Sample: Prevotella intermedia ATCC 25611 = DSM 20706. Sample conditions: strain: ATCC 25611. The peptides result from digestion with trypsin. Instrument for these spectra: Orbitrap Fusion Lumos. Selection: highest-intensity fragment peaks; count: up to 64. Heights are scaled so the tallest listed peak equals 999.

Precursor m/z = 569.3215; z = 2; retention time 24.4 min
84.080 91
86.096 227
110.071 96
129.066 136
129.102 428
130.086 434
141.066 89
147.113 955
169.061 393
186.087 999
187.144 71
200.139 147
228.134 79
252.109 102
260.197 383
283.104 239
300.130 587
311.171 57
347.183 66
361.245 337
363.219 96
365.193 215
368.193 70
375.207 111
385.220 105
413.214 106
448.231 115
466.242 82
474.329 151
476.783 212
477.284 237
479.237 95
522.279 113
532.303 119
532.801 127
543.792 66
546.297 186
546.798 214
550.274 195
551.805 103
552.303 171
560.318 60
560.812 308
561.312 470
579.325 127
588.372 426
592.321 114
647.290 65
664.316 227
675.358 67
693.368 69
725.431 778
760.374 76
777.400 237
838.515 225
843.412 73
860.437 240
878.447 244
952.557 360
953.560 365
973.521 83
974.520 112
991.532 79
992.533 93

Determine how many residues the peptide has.
It has 10 residues.

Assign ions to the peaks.
84.080,imm. K-NH3
86.096,imm. L/I
110.071,imm. H
129.102,y1-H2O
130.086,y1-NH3
147.113,y1
169.061,b2-NH3
186.087,b2
200.139,int(NL-CO)
228.134,int(NL)
252.109,int(HN)
260.197,y2
283.104,b3-NH3
300.130,b3
361.245,y3
363.219,y6^2
365.193,int(NLH)
385.220,a4
413.214,b4
466.242,int(HNIT)
474.329,y4
476.783,y8^2
477.284,y8^2 isotope
479.237,int(NLHN)
522.279,a5
532.303,y9-NH3^2
532.801,y9-NH3^2 isotope
550.274,b5
560.318,p-H2O^2
560.812,p-NH3^2
588.372,y5
647.290,b6-NH3
664.316,b6
725.431,y6
760.374,b7-NH3
777.400,b7
838.515,y7
860.437,b8-H2O
878.447,b8
952.557,y8
953.560,y8 isotope
973.521,b9-H2O
991.532,b9
992.533,b9 isotope

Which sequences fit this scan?
GQNLHNITIK (secure, 99%)

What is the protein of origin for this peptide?
Peroxiredoxin (CTI18_03220, A0A2G8IA87), residues 224 to 233; the same sequence is also encoded elsewhere (other genes: 6).

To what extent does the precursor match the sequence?
Using the theoretical m/z of 569.3224, one obtains an error of -1.5 ppm.